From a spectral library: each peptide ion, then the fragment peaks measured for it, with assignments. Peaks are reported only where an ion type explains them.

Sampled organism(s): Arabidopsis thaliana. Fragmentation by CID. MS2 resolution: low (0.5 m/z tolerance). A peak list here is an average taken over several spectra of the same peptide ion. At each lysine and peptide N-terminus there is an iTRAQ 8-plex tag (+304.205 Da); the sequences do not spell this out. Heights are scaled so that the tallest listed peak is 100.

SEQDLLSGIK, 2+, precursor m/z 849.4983
  451.36 [96] y1
  452.38 [16] y1 isotope
  521.38 [18] b2
  621.46 [35] y3
  708.52 [49] y4
  764.34 [76] b4
  765.46 [19] b4 isotope
  821.57 [16] y5
  840.63 [100] prec-H2O^2
  877.62 [30] b5
  934.68 [55] y6
  935.65 [16] y6 isotope
  990.56 [56] b6
  1049.65 [18] y7
  1059.63 [21] b7-H2O
  1077.57 [21] b7
  1134.53 [16] b8
  1177.74 [14] y8
  1247.71 [71] b9
  1248.65 [17] b9 isotope
Reliability: almost certain, 99%

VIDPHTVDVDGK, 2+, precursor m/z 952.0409
  376.36 [3] a1
  404.19 [12] b1
  405.27 [2] b1 isotope
  451.23 [2] y1
  508.39 [23] y2
  509.38 [3] y2 isotope
  517.22 [8] b2
  623.28 [2] y3
  632.44 [100] b3
  633.46 [19] b3 isotope
  722.41 [13] y4
  723.53 [5] y4 isotope
  837.41 [6] y5
  967.38 [3] b6
  1037.57 [2] y7
  1048.51 [2] b7-H2O
  1066.64 [2] b7
  1181.68 [9] b8
  1182.68 [5] b8 isotope
  1253.61 [12] y9-H2O
  1271.66 [87] y9
  1272.65 [46] y9 isotope
  1386.72 [7] y10
  1387.72 [2] y10 isotope
  1395.69 [23] b10
  1396.82 [11] b10 isotope
  1499.89 [5] y11
  1500.88 [5] y11 isotope
Reliability: almost certain, 99%